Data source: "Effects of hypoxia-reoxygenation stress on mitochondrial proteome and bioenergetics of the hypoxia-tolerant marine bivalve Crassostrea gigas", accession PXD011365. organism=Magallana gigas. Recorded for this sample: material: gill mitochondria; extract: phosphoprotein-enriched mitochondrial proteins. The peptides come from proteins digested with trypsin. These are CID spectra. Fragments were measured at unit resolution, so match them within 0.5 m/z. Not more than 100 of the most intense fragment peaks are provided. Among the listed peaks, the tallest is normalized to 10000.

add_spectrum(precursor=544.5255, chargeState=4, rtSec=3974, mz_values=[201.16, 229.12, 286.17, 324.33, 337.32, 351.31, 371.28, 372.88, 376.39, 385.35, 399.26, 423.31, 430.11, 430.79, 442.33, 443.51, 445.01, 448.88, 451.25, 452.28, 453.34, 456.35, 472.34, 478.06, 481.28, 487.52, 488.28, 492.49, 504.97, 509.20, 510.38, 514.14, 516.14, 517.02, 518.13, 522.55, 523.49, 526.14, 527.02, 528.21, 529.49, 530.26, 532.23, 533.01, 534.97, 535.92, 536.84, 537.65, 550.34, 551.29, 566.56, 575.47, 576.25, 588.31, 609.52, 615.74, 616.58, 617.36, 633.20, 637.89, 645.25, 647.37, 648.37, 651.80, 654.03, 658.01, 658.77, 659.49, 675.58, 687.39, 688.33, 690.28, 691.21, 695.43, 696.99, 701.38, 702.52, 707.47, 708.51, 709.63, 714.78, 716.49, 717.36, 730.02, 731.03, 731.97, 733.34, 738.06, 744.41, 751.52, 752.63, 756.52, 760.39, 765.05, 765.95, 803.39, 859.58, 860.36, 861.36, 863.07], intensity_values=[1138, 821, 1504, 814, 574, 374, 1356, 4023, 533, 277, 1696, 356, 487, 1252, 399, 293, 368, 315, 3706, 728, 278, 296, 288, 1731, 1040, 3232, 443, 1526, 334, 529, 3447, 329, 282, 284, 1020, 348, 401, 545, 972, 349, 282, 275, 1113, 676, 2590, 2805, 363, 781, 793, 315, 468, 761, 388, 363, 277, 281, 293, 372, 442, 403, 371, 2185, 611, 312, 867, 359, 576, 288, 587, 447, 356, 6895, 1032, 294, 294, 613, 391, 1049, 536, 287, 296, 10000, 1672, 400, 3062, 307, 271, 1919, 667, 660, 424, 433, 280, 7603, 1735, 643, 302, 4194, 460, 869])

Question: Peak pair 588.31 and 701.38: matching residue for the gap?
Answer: With a residue mass of 113.08, leucine or isoleucine (L/I) matches the gap of 113.07.

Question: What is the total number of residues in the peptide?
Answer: Number of residues: 19.

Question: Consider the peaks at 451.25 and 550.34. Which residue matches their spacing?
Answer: The separation is 99.09, consistent with valine (V) at residue mass 99.07.

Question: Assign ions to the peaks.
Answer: 286.17 y2-H2O+; 324.33 y5++; 372.88 y6++; 451.25 y3+; 452.28 y3+ isotope; 478.06 b13+++; 492.49 y13+++; 510.38 b14+++; 532.23 y4-H2O+; 550.34 y4+; 551.29 y4+ isotope; 588.31 b5+; 647.37 y5+; 648.37 y5+ isotope; 654.03 y11++; 701.38 b6+; 707.47 b13-H2O++; 716.49 b13++; 738.06 y13++; 744.41 y6+; 765.05 b14++; 863.07 b16++

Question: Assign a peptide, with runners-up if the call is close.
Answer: SNEEKLPAPHNVDPPVFER, 0.99

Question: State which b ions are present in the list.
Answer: b5, b6, b13, b14 and b16.

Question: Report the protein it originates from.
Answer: non-specific serine/threonine protein kinase (A0A8W8LQI9), residues 195 to 213.

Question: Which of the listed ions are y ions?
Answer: y3, y4, y5, y6, y11 and y13.

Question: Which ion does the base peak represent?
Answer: That's b13++ at m/z 716.49, in other words the first 13 residues (SNEEKLPAPHNVD), charge 2+.